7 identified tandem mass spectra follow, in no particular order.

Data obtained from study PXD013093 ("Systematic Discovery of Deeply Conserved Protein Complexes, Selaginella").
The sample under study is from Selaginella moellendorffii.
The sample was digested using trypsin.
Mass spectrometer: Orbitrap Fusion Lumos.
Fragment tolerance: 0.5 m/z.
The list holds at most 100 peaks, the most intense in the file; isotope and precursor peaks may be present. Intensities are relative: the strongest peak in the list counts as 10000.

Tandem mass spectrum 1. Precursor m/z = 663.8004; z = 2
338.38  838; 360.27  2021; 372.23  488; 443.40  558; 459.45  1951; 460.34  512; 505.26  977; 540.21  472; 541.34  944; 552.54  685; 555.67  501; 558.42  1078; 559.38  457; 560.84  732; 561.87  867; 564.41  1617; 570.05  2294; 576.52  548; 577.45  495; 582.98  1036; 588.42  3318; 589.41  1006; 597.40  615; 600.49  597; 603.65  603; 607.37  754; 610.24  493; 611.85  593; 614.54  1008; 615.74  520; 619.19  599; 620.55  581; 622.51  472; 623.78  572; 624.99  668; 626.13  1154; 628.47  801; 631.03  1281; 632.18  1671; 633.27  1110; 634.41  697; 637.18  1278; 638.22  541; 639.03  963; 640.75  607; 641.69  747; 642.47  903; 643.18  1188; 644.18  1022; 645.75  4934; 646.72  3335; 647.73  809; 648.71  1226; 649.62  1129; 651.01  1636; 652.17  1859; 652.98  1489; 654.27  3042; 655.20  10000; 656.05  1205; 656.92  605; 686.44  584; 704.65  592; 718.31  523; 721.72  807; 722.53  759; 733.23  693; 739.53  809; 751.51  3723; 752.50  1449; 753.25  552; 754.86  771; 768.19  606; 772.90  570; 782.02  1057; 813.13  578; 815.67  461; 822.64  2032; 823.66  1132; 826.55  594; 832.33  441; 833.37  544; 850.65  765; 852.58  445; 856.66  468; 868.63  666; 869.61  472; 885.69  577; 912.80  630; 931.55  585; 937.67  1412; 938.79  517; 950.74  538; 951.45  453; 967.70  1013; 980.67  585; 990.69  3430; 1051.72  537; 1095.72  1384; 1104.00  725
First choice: STSNDAYEVQGR
Confidence: firm
Next best: none in contention
Precursor error: +1.1 ppm
Backbone bonds with an ion: 9 of 11
Explained peaks:
360.27,y3
372.23,b4-H2O
459.45,y4
460.34,y4 isotope
505.26,b5
558.42,b6-H2O
570.05,y10++
576.52,b6
588.42,y5
589.41,y5 isotope
655.20,precursor-H2O++
739.53,b7
751.51,y6
752.50,y6 isotope
822.64,y7
823.66,y7 isotope
868.63,b8
869.61,b8 isotope
937.67,y8
938.79,y8 isotope
967.70,b9
1051.72,y9
1095.72,b10

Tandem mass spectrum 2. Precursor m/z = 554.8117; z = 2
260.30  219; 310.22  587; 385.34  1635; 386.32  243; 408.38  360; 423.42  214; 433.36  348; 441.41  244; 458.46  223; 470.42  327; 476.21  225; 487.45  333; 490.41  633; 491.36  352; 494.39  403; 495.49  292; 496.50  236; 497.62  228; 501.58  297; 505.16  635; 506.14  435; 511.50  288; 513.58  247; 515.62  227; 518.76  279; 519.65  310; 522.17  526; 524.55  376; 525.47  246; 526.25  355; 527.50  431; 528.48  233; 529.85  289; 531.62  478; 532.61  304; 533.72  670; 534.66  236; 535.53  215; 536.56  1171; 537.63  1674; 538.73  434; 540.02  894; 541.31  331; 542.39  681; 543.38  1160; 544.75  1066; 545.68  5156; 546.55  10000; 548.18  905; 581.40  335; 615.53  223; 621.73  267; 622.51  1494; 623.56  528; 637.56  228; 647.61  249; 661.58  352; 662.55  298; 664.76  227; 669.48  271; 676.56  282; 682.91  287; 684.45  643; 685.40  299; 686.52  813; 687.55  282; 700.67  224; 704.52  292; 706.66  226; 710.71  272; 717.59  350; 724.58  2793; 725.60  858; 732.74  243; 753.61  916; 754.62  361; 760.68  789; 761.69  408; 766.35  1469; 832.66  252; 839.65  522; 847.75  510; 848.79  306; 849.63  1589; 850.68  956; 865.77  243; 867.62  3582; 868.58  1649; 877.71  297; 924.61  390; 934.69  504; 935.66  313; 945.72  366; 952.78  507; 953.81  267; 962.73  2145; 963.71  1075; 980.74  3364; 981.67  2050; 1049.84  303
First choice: KLNMGAAYLK
Confidence: firm
Next best: none in contention
Precursor error: -2.0 ppm
Backbone bonds with an ion: 8 of 9
Taxon: Selaginella moellendorffii
Explained peaks:
260.30,y2
423.42,y3
470.42,b4-NH3
487.45,b4
494.39,y4
527.50,b5-NH3
545.68,precursor-H2O++
615.53,b6
622.51,y6
623.56,y6 isotope
669.48,b7-NH3
686.52,b7
687.55,b7 isotope
753.61,y7
754.62,y7 isotope
832.66,b8-NH3
849.63,b8
850.68,b8 isotope
867.62,y8
868.58,y8 isotope
945.72,b9-NH3
962.73,b9
980.74,y9
981.67,y9 isotope

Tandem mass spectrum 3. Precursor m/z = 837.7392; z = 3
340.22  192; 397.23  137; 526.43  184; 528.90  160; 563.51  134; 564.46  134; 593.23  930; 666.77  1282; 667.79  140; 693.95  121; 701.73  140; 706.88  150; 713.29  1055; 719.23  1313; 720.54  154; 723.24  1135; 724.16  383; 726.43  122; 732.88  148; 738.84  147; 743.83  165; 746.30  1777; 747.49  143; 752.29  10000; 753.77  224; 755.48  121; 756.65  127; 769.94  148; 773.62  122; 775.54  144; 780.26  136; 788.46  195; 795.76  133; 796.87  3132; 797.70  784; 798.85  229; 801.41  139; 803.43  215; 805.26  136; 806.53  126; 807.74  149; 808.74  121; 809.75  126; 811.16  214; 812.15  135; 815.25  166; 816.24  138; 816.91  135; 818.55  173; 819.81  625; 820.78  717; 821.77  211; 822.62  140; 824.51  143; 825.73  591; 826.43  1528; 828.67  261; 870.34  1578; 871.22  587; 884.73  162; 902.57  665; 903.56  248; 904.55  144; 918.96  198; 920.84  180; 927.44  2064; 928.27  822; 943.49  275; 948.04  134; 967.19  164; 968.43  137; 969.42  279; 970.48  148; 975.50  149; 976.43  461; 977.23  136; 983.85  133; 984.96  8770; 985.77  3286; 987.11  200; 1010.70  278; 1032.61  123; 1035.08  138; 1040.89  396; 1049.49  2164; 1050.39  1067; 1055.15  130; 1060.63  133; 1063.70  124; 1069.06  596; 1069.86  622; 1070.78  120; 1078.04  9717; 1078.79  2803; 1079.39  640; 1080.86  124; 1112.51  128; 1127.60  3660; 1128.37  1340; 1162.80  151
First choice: EEVGEDNFFLFGAFAHEVANLR
Confidence: firm
Next best: none in contention
Precursor error: +3.6 ppm
Backbone bonds with an ion: 8 of 21
Taxon: Selaginella moellendorffii
Explained peaks:
593.23,y11++
666.77,y12++
723.24,y13++
796.87,y14++
870.34,y15++
927.44,y16++
984.96,y17++
1049.49,b9-H2O or y18++
1127.60,y10

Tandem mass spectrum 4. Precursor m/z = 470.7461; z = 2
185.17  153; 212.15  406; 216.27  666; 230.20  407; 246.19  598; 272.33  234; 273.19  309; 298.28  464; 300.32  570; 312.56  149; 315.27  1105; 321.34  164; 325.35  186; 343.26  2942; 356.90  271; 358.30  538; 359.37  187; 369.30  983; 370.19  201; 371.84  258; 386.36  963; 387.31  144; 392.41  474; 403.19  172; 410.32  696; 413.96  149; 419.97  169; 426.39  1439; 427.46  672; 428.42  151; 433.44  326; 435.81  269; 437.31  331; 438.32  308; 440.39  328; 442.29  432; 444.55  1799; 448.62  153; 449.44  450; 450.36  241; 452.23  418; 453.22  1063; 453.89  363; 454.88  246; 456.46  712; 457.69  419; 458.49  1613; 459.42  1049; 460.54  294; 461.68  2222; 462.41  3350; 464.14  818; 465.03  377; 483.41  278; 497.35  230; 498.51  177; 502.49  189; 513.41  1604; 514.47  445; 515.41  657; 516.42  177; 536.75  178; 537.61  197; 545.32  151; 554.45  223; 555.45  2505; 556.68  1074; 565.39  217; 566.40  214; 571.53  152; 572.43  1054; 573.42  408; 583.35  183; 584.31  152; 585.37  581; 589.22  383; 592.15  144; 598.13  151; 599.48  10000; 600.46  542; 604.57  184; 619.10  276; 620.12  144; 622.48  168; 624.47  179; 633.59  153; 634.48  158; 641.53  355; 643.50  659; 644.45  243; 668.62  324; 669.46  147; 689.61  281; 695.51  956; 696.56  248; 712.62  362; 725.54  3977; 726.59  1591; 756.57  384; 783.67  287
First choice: SQGIEGPPR
Confidence: firm
Next best: none in contention
Precursor error: +0.3 ppm
Backbone bonds with an ion: 6 of 8
Explained peaks:
216.27,b2
272.33,y2
273.19,b3
369.30,y3 or b4-NH3
386.36,b4
387.31,b4 isotope
426.39,y4
461.68,precursor-H2O++
497.35,b5-H2O
515.41,b5
516.42,b5 isotope
554.45,b6-H2O
555.45,y5
572.43,b6
573.42,b6 isotope
725.54,y7
726.59,y7 isotope

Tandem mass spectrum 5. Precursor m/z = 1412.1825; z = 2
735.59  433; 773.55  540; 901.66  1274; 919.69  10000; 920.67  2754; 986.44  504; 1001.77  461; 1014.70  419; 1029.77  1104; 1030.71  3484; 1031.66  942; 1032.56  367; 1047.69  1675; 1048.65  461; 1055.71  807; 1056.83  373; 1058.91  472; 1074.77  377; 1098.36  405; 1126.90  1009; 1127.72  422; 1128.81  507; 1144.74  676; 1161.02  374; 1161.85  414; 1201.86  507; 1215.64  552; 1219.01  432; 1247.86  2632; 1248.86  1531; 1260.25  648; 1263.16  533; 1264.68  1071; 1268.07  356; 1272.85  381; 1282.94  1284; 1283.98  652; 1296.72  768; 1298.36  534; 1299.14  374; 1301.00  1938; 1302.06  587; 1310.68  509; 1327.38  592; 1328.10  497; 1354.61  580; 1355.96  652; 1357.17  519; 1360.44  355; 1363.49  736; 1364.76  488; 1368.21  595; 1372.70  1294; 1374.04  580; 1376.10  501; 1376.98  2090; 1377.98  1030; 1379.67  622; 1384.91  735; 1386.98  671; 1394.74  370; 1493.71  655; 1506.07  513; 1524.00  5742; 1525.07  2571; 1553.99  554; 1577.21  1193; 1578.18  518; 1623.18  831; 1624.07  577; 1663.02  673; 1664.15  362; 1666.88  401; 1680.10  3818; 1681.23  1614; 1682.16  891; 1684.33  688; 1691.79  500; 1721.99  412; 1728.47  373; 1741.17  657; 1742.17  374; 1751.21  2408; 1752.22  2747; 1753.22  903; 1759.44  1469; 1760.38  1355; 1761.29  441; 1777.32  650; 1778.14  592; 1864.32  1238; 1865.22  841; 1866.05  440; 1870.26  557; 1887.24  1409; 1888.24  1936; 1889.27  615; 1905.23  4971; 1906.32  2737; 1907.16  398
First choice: VAESNTATGEIAGVFESIQPSDTDLGSK
Confidence: firm
Next best: none in contention
Precursor error: +1.7 ppm
Backbone bonds with an ion: 11 of 27
Explained peaks:
735.59,y7
901.66,y9-H2O
919.69,y9
920.67,y9 isotope
1029.77,y10-H2O
1030.71,y10-NH3
1031.66,y10-NH3 isotope
1047.69,y10
1048.65,y10 isotope
1055.71,b11-H2O
1126.90,b12-H2O
1144.74,b12
1201.86,b13
1247.86,y12
1248.86,y12 isotope
1282.94,b14-H2O
1301.00,b14
1302.06,b14 isotope
1327.38,y26++
1376.98,y13
1377.98,y13 isotope
1506.07,y14-H2O
1524.00,y14
1525.07,y14 isotope
1623.18,y15
1624.07,y15 isotope
1663.02,y16-NH3
1680.10,y16
1681.23,y16 isotope
1751.21,y17
1752.22,y17 isotope
1864.32,y18
1865.22,y18 isotope
1887.24,b19-H2O
1888.24,b19-NH3
1889.27,b19-NH3 isotope
1905.23,b19
1906.32,b19 isotope

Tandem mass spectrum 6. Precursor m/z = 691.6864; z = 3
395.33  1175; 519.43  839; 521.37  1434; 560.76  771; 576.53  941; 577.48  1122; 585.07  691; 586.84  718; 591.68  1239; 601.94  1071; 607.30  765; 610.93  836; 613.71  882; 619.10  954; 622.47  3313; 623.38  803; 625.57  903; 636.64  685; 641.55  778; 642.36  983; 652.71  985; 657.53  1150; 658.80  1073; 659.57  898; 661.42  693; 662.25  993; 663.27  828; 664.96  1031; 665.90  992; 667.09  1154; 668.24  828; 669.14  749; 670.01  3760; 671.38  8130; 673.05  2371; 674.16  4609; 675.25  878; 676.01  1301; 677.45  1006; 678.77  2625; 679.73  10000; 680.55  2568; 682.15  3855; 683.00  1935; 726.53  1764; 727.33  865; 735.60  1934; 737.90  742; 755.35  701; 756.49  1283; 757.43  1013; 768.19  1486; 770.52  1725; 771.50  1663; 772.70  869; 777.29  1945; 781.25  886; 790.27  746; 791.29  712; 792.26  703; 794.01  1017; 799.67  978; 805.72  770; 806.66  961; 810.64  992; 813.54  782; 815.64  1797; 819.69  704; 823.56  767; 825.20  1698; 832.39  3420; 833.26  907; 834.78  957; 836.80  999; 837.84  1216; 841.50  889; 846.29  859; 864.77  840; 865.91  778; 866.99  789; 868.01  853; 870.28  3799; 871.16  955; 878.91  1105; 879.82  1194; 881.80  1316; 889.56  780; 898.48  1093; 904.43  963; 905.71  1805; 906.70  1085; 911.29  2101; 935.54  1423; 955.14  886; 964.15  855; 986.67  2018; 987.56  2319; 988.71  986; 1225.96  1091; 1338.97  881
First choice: YATTGTESLLMGILTEGTSK
Confidence: good
Next best: none in contention
Precursor error: +1.3 ppm
Backbone bonds with an ion: 8 of 19
Explained peaks:
521.37,y5
577.48,b6-H2O
585.07,b11++
613.71,b12++
622.47,y6
623.38,y6 isotope
670.01,b13++
726.53,b14++
735.60,y7
777.29,b15++
832.39,b16-H2O++
841.50,b16++
870.28,b17++
905.71,y9
906.70,y9 isotope
964.15,b19++

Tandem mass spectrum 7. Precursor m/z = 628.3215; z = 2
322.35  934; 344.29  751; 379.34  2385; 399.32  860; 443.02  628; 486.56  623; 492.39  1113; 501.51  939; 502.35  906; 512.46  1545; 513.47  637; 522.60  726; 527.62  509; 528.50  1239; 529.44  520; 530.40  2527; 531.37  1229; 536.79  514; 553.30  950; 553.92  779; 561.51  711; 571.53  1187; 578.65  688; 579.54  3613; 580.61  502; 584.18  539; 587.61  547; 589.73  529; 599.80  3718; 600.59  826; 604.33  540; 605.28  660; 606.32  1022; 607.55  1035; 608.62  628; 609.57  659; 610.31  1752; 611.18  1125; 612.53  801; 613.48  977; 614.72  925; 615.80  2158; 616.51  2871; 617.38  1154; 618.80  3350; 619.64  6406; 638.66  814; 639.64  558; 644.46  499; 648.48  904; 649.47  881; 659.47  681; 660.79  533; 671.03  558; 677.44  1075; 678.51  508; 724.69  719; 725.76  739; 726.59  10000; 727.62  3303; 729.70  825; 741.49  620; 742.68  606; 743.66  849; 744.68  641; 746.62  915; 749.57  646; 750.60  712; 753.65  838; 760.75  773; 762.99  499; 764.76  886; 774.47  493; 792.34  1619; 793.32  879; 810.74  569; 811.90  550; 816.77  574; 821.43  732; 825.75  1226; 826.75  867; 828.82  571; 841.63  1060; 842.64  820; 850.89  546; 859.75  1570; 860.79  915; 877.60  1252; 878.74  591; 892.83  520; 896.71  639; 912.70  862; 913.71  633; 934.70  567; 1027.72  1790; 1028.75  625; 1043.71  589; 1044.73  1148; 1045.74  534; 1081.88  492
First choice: LDDSVFSIGFR
Confidence: firm
Next best: none in contention
Precursor error: +3.2 ppm
Backbone bonds with an ion: 8 of 10
Explained peaks:
322.35,y2
344.29,b3
379.34,y3
492.39,y4
512.46,b5-H2O
513.47,b5-H2O isotope
530.40,b5
561.51,y5-H2O
579.54,y5
580.61,y5 isotope
619.64,precursor-H2O++
659.47,b6-H2O
677.44,b6
678.51,b6 isotope
726.59,y6
727.62,y6 isotope
825.75,y7
877.60,b8
878.74,b8 isotope
912.70,y8
913.71,y8 isotope
934.70,b9
1027.72,y9
1028.75,y9 isotope